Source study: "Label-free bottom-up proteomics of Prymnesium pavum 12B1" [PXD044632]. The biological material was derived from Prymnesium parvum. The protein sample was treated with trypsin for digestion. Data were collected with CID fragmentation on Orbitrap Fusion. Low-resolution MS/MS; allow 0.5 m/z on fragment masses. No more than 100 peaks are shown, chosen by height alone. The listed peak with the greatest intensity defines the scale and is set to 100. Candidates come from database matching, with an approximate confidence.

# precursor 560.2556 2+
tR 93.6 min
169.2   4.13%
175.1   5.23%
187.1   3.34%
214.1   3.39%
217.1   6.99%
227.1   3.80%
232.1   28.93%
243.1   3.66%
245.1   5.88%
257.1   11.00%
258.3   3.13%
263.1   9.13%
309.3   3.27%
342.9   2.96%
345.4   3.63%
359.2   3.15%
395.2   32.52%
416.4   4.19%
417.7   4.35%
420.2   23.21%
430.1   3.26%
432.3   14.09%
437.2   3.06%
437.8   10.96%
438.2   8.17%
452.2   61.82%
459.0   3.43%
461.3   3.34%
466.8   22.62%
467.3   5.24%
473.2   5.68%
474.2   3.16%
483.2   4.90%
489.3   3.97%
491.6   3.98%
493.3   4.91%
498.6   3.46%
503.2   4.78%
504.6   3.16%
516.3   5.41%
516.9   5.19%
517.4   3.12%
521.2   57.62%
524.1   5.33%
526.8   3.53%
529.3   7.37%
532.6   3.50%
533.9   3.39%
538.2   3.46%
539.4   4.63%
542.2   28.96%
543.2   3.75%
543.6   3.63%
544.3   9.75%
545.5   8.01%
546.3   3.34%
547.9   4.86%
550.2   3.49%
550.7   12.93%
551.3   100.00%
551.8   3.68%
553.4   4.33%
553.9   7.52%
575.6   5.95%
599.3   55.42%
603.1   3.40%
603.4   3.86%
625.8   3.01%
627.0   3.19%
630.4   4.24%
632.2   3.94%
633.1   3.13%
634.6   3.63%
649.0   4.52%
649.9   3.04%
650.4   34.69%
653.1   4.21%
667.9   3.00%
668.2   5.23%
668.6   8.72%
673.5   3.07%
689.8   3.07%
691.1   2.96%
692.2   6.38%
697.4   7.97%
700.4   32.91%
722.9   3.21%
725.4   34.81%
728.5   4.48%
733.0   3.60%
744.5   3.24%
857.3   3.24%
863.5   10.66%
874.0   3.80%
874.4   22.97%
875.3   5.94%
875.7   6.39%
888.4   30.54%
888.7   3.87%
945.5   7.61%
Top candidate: [Formyl]-VEYTFGYGR (90%)
Modifications: formylation on the N-terminus
Chemical formula: C52H70N12O16
Precursor mass error: -5.9 ppm
Matched intensity: 56%
Cleavages seen: 7 of 8
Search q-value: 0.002
Observed mass: 1118.497 Da
Labelled peaks:
175.1,y1
214.1,y2-H2O
232.1,y2
257.1,b2
395.2,y3
420.2,b3
432.3,y7^2+
452.2,y4
503.2,b4-H2O
521.2,b4
551.3,precursor-H2O^2+
599.3,y5
650.4,b5-H2O
668.2,b5
700.4,y6
725.4,b6
863.5,y7
888.4,b7
945.5,b8